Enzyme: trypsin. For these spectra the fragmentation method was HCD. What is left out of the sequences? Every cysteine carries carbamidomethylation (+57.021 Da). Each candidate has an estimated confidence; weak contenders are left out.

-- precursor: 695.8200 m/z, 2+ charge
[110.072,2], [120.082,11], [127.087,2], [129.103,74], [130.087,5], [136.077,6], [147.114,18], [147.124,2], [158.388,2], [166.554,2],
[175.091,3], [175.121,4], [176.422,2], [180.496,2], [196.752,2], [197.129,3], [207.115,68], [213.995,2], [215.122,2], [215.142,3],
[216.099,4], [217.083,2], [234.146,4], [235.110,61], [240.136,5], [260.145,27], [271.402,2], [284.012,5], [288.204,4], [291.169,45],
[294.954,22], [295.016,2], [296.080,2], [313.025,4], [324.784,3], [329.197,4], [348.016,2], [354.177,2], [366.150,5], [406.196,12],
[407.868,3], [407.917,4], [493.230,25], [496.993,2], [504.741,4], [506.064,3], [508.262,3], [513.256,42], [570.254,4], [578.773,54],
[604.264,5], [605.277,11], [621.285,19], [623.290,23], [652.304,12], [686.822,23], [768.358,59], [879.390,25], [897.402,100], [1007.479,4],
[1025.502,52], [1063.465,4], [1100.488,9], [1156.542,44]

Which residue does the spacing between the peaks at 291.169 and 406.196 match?
The distance between the peaks is 115.027, which fits the residue mass of aspartate (D), 115.027.

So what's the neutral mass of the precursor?
1389.625 Da, which is the difference m/z − 1.00728 multiplied by 2.

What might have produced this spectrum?
  SFMKEFQSDGSK: fairly confident

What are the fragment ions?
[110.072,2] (unknown), [120.082,11] (immonium F), [127.087,2] (unknown), [129.103,74] (y1-H2O), [130.087,5] (y1-NH3), [136.077,6] (unknown), [147.114,18] (y1), [147.124,2] (unknown), [158.388,2] (unknown), [166.554,2] (unknown),
[175.091,3] (unknown), [175.121,4] (unknown), [176.422,2] (unknown), [180.496,2] (unknown), [196.752,2] (unknown), [197.129,3] (unknown), [207.115,68] (a2), [213.995,2] (unknown), [215.122,2] (unknown), [215.142,3] (unknown),
[216.099,4] (internal-QS), [217.083,2] (unknown), [234.146,4] (y2), [235.110,61] (b2), [240.136,5] (unknown), [260.145,27] (internal-MK), [271.402,2] (unknown), [284.012,5] (unknown), [288.204,4] (unknown), [291.169,45] (y3),
[294.954,22] (unknown), [295.016,2] (unknown), [296.080,2] (unknown), [313.025,4] (unknown), [324.784,3] (unknown), [329.197,4] (unknown), [348.016,2] (unknown), [354.177,2] (unknown), [366.150,5] (b3), [406.196,12] (y4),
[407.868,3] (unknown), [407.917,4] (unknown), [493.230,25] (y5), [496.993,2] (unknown), [504.741,4] (y9-NH3^2), [506.064,3] (unknown), [508.262,3] (unknown), [513.256,42] (y9^2), [570.254,4] (b10-H2O^2), [578.773,54] (y10^2),
[604.264,5] (y6-NH3), [605.277,11] (b5-H2O), [621.285,19] (y6), [623.290,23] (b5), [652.304,12] (y11^2), [686.822,23] (p-H2O^2), [768.358,59] (y7), [879.390,25] (y8-H2O), [897.402,100] (y8), [1007.479,4] (y9-H2O),
[1025.502,52] (y9), [1063.465,4] (unknown), [1100.488,9] (b9), [1156.542,44] (y10)

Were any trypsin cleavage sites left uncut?
1; cleavage was missed after K4.

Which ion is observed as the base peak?
Ion y8 is the peak at m/z 897.402: the last 8 residues (EFQSDGSK), charge 1+.

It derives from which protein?
THO complex subunit 2 (THOC2, Q8NI27), residues 458 to 469.

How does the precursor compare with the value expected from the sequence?
A theoretical m/z of 695.8190 puts the error at +1.4 ppm.